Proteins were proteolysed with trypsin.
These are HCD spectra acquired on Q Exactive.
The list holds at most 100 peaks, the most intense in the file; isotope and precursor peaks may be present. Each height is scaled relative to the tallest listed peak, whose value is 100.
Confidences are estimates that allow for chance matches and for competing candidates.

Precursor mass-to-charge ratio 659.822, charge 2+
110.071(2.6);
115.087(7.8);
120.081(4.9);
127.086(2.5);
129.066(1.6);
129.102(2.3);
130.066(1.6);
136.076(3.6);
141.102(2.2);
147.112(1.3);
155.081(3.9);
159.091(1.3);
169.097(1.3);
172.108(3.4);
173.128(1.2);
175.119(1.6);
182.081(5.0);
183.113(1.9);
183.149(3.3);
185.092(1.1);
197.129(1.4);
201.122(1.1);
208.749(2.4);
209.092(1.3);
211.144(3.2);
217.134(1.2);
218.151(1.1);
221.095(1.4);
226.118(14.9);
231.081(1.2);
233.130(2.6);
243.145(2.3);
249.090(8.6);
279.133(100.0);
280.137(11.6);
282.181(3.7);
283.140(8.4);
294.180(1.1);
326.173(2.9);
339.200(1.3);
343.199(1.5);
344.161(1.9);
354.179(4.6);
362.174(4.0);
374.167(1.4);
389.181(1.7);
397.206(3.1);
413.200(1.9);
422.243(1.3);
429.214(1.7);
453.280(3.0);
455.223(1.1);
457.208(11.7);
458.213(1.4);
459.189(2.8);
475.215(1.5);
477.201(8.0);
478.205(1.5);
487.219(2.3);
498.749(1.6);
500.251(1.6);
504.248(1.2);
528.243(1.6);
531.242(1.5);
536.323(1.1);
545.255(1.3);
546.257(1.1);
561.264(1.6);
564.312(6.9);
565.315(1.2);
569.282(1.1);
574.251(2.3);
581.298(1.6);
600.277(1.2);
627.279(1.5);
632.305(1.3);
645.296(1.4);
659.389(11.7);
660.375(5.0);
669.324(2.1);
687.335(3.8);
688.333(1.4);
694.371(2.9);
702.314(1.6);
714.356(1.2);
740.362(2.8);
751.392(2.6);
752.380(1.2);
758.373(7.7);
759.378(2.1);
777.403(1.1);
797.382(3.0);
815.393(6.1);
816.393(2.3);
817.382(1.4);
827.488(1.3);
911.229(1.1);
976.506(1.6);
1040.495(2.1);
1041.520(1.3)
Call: M(+15.99)TIDPLAGPQPY
ID confidence: 99%
Matched intensity: 69%
Cleavages seen: 9 of 11
Neutral mass: 1317.629 Da
Residues the ladder does not order: M1-T2, P9-Q10
Peak identities:
- 127.09: internal GP-28
- 129.07: internal AG
- 136.08: Y immonium
- 155.08: internal GP
- 182.08: y1
- 183.15: internal PL-28
- 185.09: b2-64
- 211.14: internal PL
- 221.10: a2
- 226.12: internal PQ
- 231.08: b2-18
- 249.09: b2
- 279.13: y2
- 280.14: y2 13C
- 282.18: internal PLA
- 283.14: internal GPQ
- 339.20: internal PLAG
- 344.16: b3-18
- 354.18: internal AGPQ
- 362.17: b3
- 389.18: y3-18
- 397.21: internal DPLA
- 413.20: b4-64
- 459.19: b4-18
- 477.20: b4
- 478.21: b4 13C
- 487.22: y4-17
- 504.25: y4
- 546.26: a5
- 561.26: y5
- 564.31: internal PLAGPQ
- 565.32: internal PLAGPQ 13C
- 574.25: b5
- 632.31: y6
- 669.32: b6-18
- 687.34: b6
- 688.33: b6 13C
- 694.37: b7-64
- 740.36: b7-18
- 751.39: b8-64
- 758.37: b7
- 759.38: b7 13C
- 797.38: b8-18
- 815.39: b8
- 816.39: b8 13C
- 976.51: b10-64
- 1040.50: b10